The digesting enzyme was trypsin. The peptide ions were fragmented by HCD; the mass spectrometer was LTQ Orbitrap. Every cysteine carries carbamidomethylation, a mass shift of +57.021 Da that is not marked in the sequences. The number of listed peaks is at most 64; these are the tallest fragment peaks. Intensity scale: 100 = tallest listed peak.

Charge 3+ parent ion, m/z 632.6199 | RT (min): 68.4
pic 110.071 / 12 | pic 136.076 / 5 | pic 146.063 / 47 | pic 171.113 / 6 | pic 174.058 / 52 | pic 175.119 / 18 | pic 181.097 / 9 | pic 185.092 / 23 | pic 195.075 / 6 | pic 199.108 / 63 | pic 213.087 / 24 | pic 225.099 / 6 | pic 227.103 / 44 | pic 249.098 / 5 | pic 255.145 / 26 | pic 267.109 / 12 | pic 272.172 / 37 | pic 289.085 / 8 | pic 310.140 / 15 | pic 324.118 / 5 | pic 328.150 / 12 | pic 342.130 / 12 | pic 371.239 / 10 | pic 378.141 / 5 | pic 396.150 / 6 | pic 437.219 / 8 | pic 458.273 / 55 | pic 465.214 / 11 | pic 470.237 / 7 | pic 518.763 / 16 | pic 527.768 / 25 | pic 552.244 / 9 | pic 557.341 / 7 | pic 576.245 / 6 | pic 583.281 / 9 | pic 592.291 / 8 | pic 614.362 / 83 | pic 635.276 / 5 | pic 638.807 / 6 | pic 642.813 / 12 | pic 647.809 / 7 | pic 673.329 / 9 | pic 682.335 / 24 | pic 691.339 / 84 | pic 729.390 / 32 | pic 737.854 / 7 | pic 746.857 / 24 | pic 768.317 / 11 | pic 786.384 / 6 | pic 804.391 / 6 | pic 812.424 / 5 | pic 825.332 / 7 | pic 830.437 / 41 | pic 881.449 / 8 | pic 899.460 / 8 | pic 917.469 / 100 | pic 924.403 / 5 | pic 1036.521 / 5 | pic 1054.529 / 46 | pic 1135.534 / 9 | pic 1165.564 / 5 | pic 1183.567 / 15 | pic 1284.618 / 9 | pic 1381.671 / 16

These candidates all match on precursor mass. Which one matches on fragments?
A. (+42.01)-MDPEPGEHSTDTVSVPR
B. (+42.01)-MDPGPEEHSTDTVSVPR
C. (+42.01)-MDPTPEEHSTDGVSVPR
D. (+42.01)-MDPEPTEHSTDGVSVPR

D
Matched b and y ions by option: 12 for A, 8 for B, 16 for C and 20 for D.

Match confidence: 0.99
Marked peaks: 110.071 = Imm-H; 146.063 = a1; 171.113 = internal-PT-CO; 174.058 = b1; 175.119 = y1; 181.097 = internal-PT-H2O; 185.092 = internal-DP-CO; 199.108 = internal-PT; 213.087 = internal-DP; 225.099 = internal-HS; 227.103 = internal-PE; 249.098 = internal-EH-H2O; 255.145 = y2-NH3; 267.109 = internal-EH; 272.172 = y2; 289.085 = b2; 310.140 = internal-EPT-H2O; 324.118 = internal-DPE-H2O; 328.150 = internal-EPT; 342.130 = internal-DPE; 371.239 = y3; 458.273 = y4; 518.763 = y10-H2O++; 527.768 = y10++; 552.244 = internal-PTEHS; 557.341 = y5; 583.281 = y11-H2O++; 592.291 = y11++; 614.362 = y6; 642.813 = y12++; 682.335 = y13-H2O++; 691.339 = y13++; 729.390 = y7; 746.857 = y14-H2O++; 804.391 = y15++; 812.424 = y8-H2O; 830.437 = y8; 899.460 = y9-H2O; 917.469 = y9; 1036.521 = y10-H2O; 1054.529 = y10; 1165.564 = y11-H2O; 1183.567 = y11; 1284.618 = y12; 1381.671 = y13